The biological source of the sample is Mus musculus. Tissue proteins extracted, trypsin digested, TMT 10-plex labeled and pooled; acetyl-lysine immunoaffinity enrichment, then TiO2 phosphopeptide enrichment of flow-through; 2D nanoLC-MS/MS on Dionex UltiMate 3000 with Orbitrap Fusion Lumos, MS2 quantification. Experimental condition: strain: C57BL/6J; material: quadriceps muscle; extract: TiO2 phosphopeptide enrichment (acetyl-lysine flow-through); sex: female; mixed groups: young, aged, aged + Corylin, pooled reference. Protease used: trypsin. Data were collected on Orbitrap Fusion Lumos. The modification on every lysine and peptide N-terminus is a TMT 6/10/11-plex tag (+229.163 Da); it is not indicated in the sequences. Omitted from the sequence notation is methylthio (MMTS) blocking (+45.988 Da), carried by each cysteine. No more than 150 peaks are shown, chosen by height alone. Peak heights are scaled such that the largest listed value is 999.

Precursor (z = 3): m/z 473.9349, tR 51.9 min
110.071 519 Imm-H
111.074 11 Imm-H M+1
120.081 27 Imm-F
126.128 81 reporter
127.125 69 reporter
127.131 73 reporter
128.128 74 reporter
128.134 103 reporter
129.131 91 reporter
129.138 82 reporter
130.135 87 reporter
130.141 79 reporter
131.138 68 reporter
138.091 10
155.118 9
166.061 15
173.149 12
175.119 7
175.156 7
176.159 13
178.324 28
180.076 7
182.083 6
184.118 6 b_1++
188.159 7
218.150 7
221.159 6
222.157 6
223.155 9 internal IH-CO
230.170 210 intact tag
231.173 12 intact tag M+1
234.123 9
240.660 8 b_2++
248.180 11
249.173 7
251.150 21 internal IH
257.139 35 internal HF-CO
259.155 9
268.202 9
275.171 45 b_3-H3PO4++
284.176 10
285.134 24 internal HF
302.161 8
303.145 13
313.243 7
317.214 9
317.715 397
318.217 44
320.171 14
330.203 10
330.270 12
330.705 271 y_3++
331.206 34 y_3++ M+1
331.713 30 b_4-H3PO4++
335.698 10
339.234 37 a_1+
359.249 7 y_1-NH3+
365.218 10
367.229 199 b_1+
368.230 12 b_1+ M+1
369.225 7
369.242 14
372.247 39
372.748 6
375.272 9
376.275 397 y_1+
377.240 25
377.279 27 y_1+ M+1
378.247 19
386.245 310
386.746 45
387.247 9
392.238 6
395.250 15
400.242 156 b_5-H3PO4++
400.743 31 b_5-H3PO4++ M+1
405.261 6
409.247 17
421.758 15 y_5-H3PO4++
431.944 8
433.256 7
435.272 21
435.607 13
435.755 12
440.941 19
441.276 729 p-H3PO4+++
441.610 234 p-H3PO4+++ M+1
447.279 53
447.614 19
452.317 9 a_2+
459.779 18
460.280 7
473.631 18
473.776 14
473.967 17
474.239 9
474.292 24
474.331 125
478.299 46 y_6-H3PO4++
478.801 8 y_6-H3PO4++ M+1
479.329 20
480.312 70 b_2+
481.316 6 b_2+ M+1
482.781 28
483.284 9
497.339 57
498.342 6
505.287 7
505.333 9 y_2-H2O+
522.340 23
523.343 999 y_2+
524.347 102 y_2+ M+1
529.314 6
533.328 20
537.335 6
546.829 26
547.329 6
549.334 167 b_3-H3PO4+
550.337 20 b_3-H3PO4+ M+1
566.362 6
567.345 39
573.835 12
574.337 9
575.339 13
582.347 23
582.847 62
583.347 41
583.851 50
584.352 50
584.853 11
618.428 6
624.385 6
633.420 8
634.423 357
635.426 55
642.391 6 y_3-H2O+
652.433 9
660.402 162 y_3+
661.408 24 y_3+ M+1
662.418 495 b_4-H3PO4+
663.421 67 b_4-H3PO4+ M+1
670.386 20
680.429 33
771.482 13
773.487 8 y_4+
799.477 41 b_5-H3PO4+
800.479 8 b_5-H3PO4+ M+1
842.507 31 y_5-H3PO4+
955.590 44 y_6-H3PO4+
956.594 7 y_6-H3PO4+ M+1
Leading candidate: HIS[Phospho]IHFK
Confidence in the match: almost certain, 99%
Calculated mass: 1418.7841 Da
Precursor mass error: -0.9 ppm
Matched intensity: 70%
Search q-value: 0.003
From protein: Biliverdin reductase A (Blvra, Q9CY64)
Protein positions: 227-233
Taxon: Mus musculus
Measured neutral mass: 1418.783 Da